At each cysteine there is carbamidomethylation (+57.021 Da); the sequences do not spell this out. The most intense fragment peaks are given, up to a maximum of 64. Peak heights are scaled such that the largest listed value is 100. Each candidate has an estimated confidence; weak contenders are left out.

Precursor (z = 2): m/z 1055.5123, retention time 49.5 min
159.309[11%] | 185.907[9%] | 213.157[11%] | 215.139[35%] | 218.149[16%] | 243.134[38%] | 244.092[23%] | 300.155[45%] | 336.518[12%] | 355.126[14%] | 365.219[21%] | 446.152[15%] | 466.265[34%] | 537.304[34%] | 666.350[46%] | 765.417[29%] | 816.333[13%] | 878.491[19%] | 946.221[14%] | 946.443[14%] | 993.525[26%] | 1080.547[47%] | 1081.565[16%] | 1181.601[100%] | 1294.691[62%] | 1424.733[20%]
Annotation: 218.149 = y2 +AK | 365.219 = y3 +F | 466.265 = y4 +T | 537.304 = y5 +A | 666.350 = y6 +E | 765.417 = y7 +V | 878.491 = y8 +I | 993.525 = y9 +D | 1080.547 = y10 +S | 1181.601 = y11 +T | 1294.691 = y12 +L | 243.134 = b2 +IE | 300.155 = b3 +G | 816.333 = b8 | 215.139 = a2 | 244.092 = NE internal | 446.152 = DSNE internal
Sequence: IEGADSNELTSDIVEATFAK [99%]
Modifications: none
Theoretical neutral mass: 2109.0114 Da
Explained intensity: 83%
Protein match: Phosphatidylinositol 4-kinase STT4 (STT4, P37297)
Position in protein: 1346-1365
Neutral mass: 2109.010 Da
Residues the ladder does not order: I1-E2, A4-E8, A19-K20

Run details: This one is from Saccharomyces cerevisiae. RNase I-digested lysates; anti-FLAG immunopurification of ribosomes; sucrose cushion pelleting; short SDS-PAGE, in-gel trypsin digestion; nanoLC C18 reversed-phase, 60 min gradient; data-dependent HCD MS/MS on Orbitrap Fusion Lumos or Q Exactive. Sample details: method: Orbitrap Fusion Lumos, C-terminal FLAG tag dataset. Digestion enzyme: trypsin.